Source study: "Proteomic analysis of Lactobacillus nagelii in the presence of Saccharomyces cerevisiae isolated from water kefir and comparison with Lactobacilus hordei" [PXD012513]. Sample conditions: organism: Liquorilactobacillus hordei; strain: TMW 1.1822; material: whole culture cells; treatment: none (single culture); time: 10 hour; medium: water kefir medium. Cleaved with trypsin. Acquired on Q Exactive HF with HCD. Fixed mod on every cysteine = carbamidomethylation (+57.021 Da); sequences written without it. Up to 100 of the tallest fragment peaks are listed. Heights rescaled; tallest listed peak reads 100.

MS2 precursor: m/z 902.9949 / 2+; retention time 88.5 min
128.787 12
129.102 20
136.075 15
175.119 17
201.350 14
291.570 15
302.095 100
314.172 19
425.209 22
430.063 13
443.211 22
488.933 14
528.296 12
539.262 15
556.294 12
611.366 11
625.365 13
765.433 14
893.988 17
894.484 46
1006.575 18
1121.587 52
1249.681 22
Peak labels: y10 (1121.587), prec-NH3++ (894.484), b4 (443.211), y11 (1249.681), y3 (425.209), b3 (314.172), y9 (1006.575), y1 (175.119), prec-H2O++ (893.988), y4 (539.262), Imm-Y (136.075), y6 (765.433), b12-NH3++ (625.365), b5 (556.294)
Sequence: ELAELKDGAILLNYSR
Confidence in the match: 0.99
Mods: none | Chemical formula: C80H133N21O26 | Explained intensity: 59% | Source protein: D-3-phosphoglycerate dehydrogenase (BSQ49_11115, A0A3Q8CDC4) | Measured neutral mass: 1803.975 Da